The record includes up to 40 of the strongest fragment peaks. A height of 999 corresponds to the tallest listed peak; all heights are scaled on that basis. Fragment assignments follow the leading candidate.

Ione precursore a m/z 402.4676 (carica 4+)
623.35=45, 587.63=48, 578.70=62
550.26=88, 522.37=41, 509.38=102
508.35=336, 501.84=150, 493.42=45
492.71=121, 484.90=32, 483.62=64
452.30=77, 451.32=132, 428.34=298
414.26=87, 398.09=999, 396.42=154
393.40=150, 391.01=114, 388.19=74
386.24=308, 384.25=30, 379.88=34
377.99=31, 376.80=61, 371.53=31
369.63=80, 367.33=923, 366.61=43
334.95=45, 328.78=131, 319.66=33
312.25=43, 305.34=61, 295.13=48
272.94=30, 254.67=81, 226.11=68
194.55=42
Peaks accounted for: 451.32 (y1 +K[+304.2071]), 508.35 (y2 +G), 254.67 (y2^2), 623.35 (y3 +N[+0.9840]), 376.80 (y4^2 +E), 428.34 (b4^2), 492.71 (b5^2 +E), 550.26 (b6^2 +N[+0.9840]), 367.33 (b6^3), 386.24 (y7^3 or b7^3), 398.09 (prec-H2O^4), 509.38 (y2 M+1)
Best hit: [+304.2071]-FHEHEN[+0.9840]GK[+304.2071] (very high)
Mods: a TMTpro tag on the N-terminus, deamidation on N6 and a TMTpro tag on K8
Formula: C59[13C]14H109N15[15N]4O21
Precursor error: +1.0 ppm
Intensity explained: 65%
Backbone bonds with an ion: 4 of 7
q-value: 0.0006
Measured neutral mass: 1605.841 Da
Residues whose order the peaks leave open: F1-H4

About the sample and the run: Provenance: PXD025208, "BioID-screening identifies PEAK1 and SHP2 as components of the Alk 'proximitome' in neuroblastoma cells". Biological source: Homo sapiens. The study used BioID proximity labelling to identify proteins near the receptor tyrosine kinase ALK in neuroblastoma cells. Cells expressing inducible ALK-BirA* fusions were stimulated with ALKAL ligands with or without the ALK inhibitor lorlatinib. Biotinylated proteins were pulled down and quantified by TMT multiplexing. The sample: strain: neuroblastoma cell line expressing inducible ALK-BirA*; material: cells; extract: streptavidin pull-down of biotinylated proteins. Protein cleavage by trypsin. Instrument and fragmentation method: Orbitrap Fusion Lumos, CID. Expect fragment mass errors of up to 0.5 m/z.